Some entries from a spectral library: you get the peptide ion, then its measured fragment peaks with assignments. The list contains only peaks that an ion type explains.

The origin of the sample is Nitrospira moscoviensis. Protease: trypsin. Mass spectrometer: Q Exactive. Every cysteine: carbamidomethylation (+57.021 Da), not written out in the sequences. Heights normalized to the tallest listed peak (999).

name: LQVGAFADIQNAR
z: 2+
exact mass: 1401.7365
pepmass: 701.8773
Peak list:
101.07  188 <imm(Q)>
112.09  84 <imm(R-NH3)>
120.08  744 <imm(F)>
157.11  54 <y(1)-H2O>
158.09  65 <y(1)-NH3>
175.12  424 <y(1)>
214.16  73 <a(2)>
225.12  292 <b(2)-NH3>
228.13  167 <internal-VGA>
242.15  999 <b(2)>
246.16  59 <y(2)>
341.22  64 <b(3)>
601.35  398 <y(5)>
716.37  150 <y(6)>
787.41  249 <y(7)>
934.47  274 <y(8)>
1005.51  101 <y(9)>
1062.53  476 <y(10)>
1161.60  485 <y(11)>
$$$$
Estimated probability: 99%

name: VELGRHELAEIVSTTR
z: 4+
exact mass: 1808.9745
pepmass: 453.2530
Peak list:
158.09  164 <y(1)-NH3>
175.12  599 <y(1)>
201.12  307 <a(2)>
229.12  281 <b(2)>
258.16  86 <y(2)-H2O>
259.14  123 <y(2)-NH3>
276.17  107 <y(2)>
377.21  198 <y(3)>
411.22  202 <b(7)²⁺>
446.24  43 <y(4)-H2O>
464.25  999 <y(4)>
467.76  203 <b(8)²⁺>
563.32  145 <y(5)>
567.80  328 <b(10)²⁺>
821.43  106 <b(7)>
1005.54  39 <b(9)>
1134.59  127 <b(10)>
$$$$
Estimated probability: 99%

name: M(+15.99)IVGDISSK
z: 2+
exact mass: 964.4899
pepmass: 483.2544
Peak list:
72.08  378 <imm(V)>
84.08  508 <imm(K-NH3)>
86.10  999 <imm(L/I)>
88.04  43 <imm(D)>
129.10  570 <y(1)-H2O>
130.09  190 <y(1)-NH3>
147.11  208 <y(1)>
197.13  58 <b(2)-CH4SO>
216.13  40 <y(2)-H2O>
233.13  345 <a(2)>
234.15  75 <y(2)>
321.18  85 <y(3)>
434.26  86 <y(4)>
606.31  78 <y(6)>
705.38  78 <y(7)>
$$$$
Estimated probability: 99%